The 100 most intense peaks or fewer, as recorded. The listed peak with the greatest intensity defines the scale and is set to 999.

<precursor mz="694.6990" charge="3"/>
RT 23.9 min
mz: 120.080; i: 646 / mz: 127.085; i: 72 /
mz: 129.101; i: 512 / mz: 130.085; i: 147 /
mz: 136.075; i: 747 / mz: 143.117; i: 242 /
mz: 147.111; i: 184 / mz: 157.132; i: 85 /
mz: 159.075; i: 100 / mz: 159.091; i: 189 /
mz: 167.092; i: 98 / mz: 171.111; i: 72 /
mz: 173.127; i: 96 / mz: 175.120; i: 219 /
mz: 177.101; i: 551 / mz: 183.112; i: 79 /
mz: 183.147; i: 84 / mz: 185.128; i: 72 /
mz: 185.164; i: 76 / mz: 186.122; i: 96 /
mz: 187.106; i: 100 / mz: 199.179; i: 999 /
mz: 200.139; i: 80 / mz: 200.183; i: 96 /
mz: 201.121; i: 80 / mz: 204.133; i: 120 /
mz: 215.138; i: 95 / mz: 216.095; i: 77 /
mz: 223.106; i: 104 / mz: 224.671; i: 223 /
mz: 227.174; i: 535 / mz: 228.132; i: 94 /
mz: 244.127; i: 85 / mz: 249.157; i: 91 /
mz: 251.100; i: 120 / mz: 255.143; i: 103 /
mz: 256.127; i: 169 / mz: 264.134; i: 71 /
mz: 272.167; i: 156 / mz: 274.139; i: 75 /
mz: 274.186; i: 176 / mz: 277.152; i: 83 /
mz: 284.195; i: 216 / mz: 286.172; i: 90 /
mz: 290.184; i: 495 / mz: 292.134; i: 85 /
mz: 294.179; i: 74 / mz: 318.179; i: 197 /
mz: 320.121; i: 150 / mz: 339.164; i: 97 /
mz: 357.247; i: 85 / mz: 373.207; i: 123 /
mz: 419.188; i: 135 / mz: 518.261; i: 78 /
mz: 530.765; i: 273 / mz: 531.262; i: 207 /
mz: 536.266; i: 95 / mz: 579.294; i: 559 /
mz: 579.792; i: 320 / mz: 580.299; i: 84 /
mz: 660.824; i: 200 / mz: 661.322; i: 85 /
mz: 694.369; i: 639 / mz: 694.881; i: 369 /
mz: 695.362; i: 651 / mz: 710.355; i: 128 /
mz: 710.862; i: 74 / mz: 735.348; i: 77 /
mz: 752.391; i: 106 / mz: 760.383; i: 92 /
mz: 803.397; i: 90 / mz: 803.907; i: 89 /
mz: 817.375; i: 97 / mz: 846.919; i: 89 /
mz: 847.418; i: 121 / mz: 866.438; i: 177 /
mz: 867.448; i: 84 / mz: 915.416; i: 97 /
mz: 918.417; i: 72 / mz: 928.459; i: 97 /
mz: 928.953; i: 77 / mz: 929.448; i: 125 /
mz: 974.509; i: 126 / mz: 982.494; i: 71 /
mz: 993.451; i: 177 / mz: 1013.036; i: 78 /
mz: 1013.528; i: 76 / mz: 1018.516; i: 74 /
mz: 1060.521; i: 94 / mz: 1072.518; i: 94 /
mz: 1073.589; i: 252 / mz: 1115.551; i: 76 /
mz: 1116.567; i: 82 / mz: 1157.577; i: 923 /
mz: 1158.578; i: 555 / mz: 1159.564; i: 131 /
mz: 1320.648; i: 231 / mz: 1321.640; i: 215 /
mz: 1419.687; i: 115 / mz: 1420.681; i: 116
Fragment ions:
| m/z | ion |
|---|---|
| 120.08 | imm(F) |
| 136.08 | imm(Y) |
| 175.12 | y_1 |
| 199.18 | a_2 |
| 200.18 | a_2 M+1 |
| 227.17 | b_2 |
| 255.14 | y_2-NH3 |
| 256.13 | int SSV-H2O |
| 272.17 | y_2 |
| 274.14 | int SSV |
| 286.17 | int SVV |
| 318.18 | int GFI |
| 373.21 | int SSVV |
| 530.77 | y_8++ |
| 531.26 | y_8++ M+1 |
| 579.29 | y_9++ |
| 579.79 | y_9++ M+1 |
| 580.30 | y_9++ M+2 |
| 660.82 | y_10++ |
| 661.32 | y_10++ M+1 |
| 710.36 | y_11++ |
| 710.86 | y_11++ M+1 |
| 752.39 | y_6 |
| 803.40 | y_13++ |
| 846.92 | y_14++ |
| 847.42 | y_14++ M+1 |
| 866.44 | y_7 |
| 867.45 | y_7 M+1 |
| 928.46 | y_15++ |
| 928.95 | y_15++ M+1 |
| 929.45 | y_15++ M+2 |
| 1060.52 | y_8 |
| 1157.58 | y_9 |
| 1158.58 | y_9 M+1 |
| 1320.65 | y_10 |
| 1419.69 | y_11 |
| 1420.68 | y_11 M+1 |
Candidates:
1. ILYSSVVYPH[Carbamidomethyl]NYGFIPR | fairly high
Mods: carbamidomethylation on H10 | Elemental formula: C100H144N24O25 | Precursor mass error: +0.8 ppm | Matched intensity: 49% | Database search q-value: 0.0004 | Order not shown by the fragments: S5-V6, Y12-I15

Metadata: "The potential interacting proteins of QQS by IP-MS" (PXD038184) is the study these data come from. Biological source: Arabidopsis thaliana. Conditions of this sample: material: anthers; time: flower stage 12-15; extract: immunoprecipitate. The protease here was trypsin. Fragment spectra were generated by HCD and measured on LTQ.